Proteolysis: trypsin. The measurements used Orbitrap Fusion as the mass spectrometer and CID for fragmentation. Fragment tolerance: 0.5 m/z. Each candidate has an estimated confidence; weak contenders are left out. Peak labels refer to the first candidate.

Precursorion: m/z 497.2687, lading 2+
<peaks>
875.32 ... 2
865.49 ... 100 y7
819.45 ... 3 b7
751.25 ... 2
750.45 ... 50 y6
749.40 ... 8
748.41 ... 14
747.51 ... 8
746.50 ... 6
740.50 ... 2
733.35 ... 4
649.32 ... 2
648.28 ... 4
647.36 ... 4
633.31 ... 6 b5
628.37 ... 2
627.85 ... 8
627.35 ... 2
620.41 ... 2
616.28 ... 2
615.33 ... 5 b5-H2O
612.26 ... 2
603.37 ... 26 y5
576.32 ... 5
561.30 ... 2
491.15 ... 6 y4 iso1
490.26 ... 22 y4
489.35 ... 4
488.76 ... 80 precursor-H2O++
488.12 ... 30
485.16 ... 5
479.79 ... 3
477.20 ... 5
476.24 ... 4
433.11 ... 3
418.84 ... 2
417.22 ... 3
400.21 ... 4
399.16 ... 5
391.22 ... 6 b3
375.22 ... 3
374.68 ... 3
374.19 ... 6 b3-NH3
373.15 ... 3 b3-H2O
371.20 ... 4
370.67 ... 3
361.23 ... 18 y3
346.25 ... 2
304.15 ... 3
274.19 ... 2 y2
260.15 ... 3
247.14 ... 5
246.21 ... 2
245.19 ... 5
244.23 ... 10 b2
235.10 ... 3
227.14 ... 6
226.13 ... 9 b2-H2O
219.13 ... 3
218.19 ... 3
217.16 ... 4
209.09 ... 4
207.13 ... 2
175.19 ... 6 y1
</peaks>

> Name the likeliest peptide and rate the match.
{"KDFLESVR": "99%"}

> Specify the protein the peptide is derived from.
Uncharacterized protein (AB1Y20_013387, A0AB34IGJ4), residues 120 to 127.